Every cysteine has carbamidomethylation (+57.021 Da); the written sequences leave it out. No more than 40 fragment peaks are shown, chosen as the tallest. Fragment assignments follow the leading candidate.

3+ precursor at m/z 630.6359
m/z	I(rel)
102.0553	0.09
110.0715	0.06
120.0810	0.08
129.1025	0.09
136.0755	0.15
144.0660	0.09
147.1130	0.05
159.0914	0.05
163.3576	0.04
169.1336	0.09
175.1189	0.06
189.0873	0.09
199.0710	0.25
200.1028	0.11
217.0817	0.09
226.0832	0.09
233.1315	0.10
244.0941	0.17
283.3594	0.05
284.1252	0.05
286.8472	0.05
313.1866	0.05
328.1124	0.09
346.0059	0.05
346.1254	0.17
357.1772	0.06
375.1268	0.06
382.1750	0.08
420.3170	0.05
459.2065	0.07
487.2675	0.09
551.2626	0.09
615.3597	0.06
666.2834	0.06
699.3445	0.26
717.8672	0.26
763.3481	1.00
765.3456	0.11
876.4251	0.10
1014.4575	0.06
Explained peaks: 763.3481 is y6 | 699.3445 is y6-CH4SO | 199.0710 is b2-H2O | 346.1254 is b3 | 244.0941 is internal NE | 200.1028 is internal AQ | 876.4251 is y7 | 129.1025 is y1-H2O | 328.1124 is b3-H2O | 551.2626 is y4 | 102.0553 is imm. E | 217.0817 is b2 | 487.2675 is y4-CH4SO | 189.0873 is a2 | 226.0832 is internal NE-H2O | 382.1750 is y6++ | 459.2065 is b4 | 666.2834 is y5 | 357.1772 is internal INE | 1014.4575 is b9 | 147.1130 is y1 | 159.0914 is imm. W | 313.1866 is internal LAQ | 284.1252 is internal PDA
Candidate: DTELAQINELPDAWM[+15.9949]K 99%
Precursor mass error: -1.0 ppm
Share of listed intensity explained: 71%
Backbone bonds with an ion: 8 of 15
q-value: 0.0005
Protein match: Male fertility factor kl5 (kl-5, Q5LJN5)
Protein's organism: Drosophila melanogaster
Measured neutral mass: 1888.886 Da
Order not fixed by the main ion series: D1-T2, A5-E9, A13-M15

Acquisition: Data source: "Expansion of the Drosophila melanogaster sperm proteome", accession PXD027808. Species sampled: Drosophila melanogaster. Recorded for this sample: strain: w1118; material: sperm from seminal vesicles; time: 7 days old; medium: cornmeal medium. The proteins had been digested by trypsin. Source instrument: Q Exactive.